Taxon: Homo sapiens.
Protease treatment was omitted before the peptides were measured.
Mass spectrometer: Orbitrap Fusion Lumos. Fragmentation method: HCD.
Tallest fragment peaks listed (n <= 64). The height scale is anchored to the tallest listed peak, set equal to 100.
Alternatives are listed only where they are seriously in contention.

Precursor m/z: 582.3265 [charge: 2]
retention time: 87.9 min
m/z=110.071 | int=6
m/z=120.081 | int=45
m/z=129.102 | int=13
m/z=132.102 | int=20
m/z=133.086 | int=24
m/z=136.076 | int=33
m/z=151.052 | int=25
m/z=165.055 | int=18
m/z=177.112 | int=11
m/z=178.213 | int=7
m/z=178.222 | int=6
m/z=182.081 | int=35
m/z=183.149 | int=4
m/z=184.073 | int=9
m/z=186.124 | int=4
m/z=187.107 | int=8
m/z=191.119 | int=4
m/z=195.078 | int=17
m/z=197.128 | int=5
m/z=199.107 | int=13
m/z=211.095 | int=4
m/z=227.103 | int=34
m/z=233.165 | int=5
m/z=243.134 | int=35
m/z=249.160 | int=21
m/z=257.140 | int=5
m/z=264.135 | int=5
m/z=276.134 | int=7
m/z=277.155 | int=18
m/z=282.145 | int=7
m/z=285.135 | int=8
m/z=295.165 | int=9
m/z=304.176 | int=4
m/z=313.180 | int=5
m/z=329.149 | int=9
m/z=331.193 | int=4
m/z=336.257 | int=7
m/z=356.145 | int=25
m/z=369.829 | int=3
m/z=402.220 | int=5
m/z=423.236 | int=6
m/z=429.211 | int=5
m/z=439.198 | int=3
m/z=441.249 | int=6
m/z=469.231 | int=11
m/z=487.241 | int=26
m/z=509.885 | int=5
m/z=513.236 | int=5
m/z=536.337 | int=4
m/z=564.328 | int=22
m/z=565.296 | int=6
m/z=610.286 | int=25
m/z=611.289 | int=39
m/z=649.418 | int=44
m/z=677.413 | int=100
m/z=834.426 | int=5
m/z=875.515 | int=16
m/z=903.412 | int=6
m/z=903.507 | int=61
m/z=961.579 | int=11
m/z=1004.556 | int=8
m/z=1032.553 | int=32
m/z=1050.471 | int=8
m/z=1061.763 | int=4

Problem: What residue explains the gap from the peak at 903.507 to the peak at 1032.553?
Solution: Between the peaks lies a gap of 129.046, matching glutamate (E), for which the residue mass is 129.043.

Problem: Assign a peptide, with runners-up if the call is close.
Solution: FRLFIPEEL, very strong, 99%

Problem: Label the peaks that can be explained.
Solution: b5 677.413, b7 903.507, Imm-F 120.081, a5 649.418, y2-H2O 243.134, b8 1032.553, y4 487.241, int(PEE) 356.145, b4 564.328, y1 132.102, a7 875.515, y4-H2O 469.231, a8 1004.556, a4 536.337, b2 304.176

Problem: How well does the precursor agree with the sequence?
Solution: The mass error is -0.2 ppm, as the calculated m/z is 582.3266.